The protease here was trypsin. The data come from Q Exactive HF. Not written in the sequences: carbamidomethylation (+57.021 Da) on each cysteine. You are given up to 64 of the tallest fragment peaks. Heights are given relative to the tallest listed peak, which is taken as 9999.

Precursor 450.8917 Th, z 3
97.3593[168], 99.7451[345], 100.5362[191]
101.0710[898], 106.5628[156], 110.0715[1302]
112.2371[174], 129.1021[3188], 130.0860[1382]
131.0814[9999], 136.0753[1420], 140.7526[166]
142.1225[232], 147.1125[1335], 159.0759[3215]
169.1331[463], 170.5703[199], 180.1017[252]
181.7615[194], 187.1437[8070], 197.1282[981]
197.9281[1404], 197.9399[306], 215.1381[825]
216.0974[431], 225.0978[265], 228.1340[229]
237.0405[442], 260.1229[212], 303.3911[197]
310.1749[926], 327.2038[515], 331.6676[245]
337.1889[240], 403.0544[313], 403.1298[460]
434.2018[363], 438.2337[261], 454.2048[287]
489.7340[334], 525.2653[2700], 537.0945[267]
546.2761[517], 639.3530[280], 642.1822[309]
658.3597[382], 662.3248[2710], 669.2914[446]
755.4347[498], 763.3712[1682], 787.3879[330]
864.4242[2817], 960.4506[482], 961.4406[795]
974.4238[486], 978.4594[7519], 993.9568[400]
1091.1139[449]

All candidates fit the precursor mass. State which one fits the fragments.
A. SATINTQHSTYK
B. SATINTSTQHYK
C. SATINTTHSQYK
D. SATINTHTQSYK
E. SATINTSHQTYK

SATINTTHSQYK, choice C.

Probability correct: 99%
Matched peaks: a2 at 131.0814, int TI-CO at 187.1437, y8 at 978.4594, b2 at 159.0759, y1-H2O at 129.1021, y7 at 864.4242, y5 at 662.3248, y4 at 525.2653, y6 at 763.3712, imm. Y at 136.0753, y1-NH3 at 130.0860, y1 at 147.1125, imm. H at 110.0715, int TI-H2O at 197.1282, y2 at 310.1749, imm. Q at 101.0710, int TI at 215.1381, y8-NH3 at 961.4406, y9^2 at 546.2761, y8-H2O at 960.4506, int NT at 216.0974, y8^2 at 489.7340, int NTTH at 454.2048, int HS at 225.0978, y3 at 438.2337, y5^2 at 331.6676, int IN at 228.1340, b3 at 260.1229